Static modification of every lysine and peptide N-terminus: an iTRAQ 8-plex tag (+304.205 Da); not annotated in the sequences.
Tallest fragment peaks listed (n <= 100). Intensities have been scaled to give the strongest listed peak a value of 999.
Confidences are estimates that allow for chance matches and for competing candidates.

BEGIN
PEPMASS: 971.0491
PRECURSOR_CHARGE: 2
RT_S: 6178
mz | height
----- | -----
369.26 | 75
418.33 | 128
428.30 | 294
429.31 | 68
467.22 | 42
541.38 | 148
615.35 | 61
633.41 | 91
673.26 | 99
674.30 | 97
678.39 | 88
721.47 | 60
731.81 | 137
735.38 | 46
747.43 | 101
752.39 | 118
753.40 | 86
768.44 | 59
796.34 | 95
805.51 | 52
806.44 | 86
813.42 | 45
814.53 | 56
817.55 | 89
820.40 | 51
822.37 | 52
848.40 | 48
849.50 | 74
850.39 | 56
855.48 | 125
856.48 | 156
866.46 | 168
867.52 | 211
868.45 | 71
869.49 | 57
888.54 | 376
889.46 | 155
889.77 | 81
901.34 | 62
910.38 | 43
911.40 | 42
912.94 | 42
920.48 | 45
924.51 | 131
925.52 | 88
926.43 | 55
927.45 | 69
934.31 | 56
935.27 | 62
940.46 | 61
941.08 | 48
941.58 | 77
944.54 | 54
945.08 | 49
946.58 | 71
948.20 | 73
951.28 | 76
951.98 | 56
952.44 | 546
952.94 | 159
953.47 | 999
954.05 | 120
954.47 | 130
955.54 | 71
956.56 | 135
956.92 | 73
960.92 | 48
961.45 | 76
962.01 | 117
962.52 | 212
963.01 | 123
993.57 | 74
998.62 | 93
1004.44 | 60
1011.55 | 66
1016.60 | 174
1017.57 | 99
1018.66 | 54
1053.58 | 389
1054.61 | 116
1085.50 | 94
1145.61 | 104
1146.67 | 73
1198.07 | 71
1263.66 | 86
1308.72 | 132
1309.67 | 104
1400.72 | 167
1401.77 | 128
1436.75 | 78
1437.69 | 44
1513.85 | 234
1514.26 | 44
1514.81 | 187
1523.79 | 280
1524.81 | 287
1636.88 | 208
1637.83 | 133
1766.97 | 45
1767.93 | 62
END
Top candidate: LSQYQEPLHLPGVR
Match probability: 99%
Modifications: only the fixed ones
Monoisotopic mass: 1940.0786 Da
Backbone bonds with an ion: 10 of 13
Protein: Propionyl-CoA carboxylase alpha chain, mitochondrial (PCCA, P05165)
Stretches of unproven order: P7-L8, P11-V13
Peak labels: 1053.58: b6; 888.54: y8; 428.30: y4; 1524.81: y13 iso1; 1523.79: y13; 1513.85: b10; 1400.72: b9; 889.46: y8 iso1; 541.38: y5; 1308.72: y11; 924.51: b5; 418.33: b1; 1401.77: b9 iso1; 962.01: parent-18(2+); 1054.61: b6 iso1; 1145.61: y10; 1309.67: y11 iso1; 1017.57: y9; 796.34: b4; 633.41: b3; 925.52: b5 iso1; 678.39: y6; 1263.66: b8; 1436.75: y12; 1146.67: y10 iso1; 429.31: y4 iso1; 615.35: b3-18; 768.44: a4; 1018.66: y9 iso1; 1766.97: b13; 1437.69: y12 iso1

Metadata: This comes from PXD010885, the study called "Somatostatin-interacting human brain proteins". The sample analysed here came from Homo sapiens. Experimental condition: material: brain frontal lobe extract; clinical group: non-dementia postmortem; extract: streptavidin affinity capture eluate with biotinylated somatostatin peptide baits; mixed baits: SST28, SST14, SST14Δ7–10 control. Digestion protease: trypsin. Fragmentation: CID; instrument: Orbitrap Fusion ETD. MS2 resolution: low (0.5 m/z tolerance).